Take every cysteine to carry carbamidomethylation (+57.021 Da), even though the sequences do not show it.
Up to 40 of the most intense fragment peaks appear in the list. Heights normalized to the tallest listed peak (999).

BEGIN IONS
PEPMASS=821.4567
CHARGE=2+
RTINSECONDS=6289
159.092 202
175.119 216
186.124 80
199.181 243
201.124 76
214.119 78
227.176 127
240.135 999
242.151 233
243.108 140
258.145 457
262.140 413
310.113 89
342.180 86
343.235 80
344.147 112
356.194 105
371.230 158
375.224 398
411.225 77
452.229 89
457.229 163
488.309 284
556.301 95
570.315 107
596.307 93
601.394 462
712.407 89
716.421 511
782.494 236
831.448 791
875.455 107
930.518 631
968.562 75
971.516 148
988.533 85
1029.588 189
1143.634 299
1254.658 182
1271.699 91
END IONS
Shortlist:
- GSIIQNVVDDLIIDK	almost certain, 99%
Modifications: none; Calculated mass: 1640.8985 Da; Backbone bonds with an ion: 11 of 14; From protein: 30K protein 25 (101746745, H9B458); Protein's organism: Bombyx mori; Observed mass: 1640.899 Da; Residues whose order the peaks leave open: G1-I3, D14-K15
Annotation:
240.135 b3-H2O
831.448 y7
930.518 y8
716.421 y6
601.394 y5
258.145 b3
262.140 y2
375.224 y3
1143.634 y10
488.309 y4
199.181 int. II-CO
242.151 int. IQ
1029.588 y9
1254.658 y11-NH3
457.229 int. DDLI
371.230 b4
243.108 int. QN
227.176 int. II
344.147 int. DDL
356.194 int. IQN
596.307 b6-NH3
1271.699 y11
712.407 b7
342.180 int. QNV
186.124 int. NV-CO
343.235 a4
214.119 int. NV
201.124 int. SI

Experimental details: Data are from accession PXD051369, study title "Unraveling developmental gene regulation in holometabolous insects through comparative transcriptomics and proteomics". The sample was taken from Bombyx mori. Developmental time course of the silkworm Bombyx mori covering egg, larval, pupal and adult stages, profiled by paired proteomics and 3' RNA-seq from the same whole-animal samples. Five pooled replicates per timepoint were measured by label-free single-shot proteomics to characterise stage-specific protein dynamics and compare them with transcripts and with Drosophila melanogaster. The protein sample was treated with trypsin for digestion. How were the spectra acquired? On Orbitrap Exploris 480, using HCD.